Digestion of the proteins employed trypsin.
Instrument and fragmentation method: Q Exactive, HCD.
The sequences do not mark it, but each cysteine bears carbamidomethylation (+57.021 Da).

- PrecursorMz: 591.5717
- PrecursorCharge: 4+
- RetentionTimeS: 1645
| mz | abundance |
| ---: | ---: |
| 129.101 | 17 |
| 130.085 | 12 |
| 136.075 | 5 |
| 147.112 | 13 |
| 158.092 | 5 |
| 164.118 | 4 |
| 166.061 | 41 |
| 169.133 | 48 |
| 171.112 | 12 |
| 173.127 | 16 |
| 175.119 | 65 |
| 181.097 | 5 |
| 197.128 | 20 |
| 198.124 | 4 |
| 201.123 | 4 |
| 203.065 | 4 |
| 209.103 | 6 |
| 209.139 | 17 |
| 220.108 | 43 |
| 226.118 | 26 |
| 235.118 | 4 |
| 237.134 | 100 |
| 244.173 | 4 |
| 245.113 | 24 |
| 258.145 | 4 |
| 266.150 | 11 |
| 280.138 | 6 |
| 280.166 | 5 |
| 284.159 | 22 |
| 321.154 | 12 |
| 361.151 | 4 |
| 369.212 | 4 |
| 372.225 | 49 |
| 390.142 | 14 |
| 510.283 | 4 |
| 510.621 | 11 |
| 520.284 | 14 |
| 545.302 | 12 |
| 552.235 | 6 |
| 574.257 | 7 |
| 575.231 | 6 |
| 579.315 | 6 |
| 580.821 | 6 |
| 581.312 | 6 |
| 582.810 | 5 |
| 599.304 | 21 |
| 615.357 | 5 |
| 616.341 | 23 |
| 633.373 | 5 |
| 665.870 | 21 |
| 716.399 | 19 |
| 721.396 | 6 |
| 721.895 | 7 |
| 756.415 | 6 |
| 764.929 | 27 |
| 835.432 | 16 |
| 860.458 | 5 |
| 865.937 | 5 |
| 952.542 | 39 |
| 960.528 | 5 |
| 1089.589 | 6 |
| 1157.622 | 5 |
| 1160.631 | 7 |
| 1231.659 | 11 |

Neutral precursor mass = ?
2362.258 Da, i.e. (m/z − 1.00728) × 4.

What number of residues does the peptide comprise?
The peptide has 22 residues.

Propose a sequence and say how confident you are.
VHPVSLSDPTVAAHPRPMVPQK (99%)

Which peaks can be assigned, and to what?
237.134 b2; 372.225 y3; 169.133 internal PV-28; 952.542 y8; 764.929 y14(2+); 226.118 internal PQ; 616.341 y11(2+); 284.159 internal PVS; 665.870 y12(2+); 599.304 internal PVSLSD; 197.128 internal PV; 716.399 y13(2+); 129.101 y1-18; 209.139 a2; 173.127 internal SL-28; 835.432 b8; 520.284 b5; 147.112 y1; 171.112 internal VA; 130.085 y1-17; 545.302 y9(2+); 266.150 internal PVS-18; 1231.659 y11; 1160.631 y10; 756.415 y14-17(2+); 1089.589 y9; 209.103 internal AH; 580.821 y10(2+); 280.138 internal AAH; 615.357 b6-18; 865.937 y16(2+); 633.373 b6; 369.212 internal PTVA; 510.283 y14(3+); 203.065 internal SD; 201.123 internal SL; 235.118 internal HP; 258.145 y2-17; 198.124 internal PQ-28

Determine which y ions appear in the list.
y1, y3, y8, y9, y10, y11, y12, y13, y14 and y16.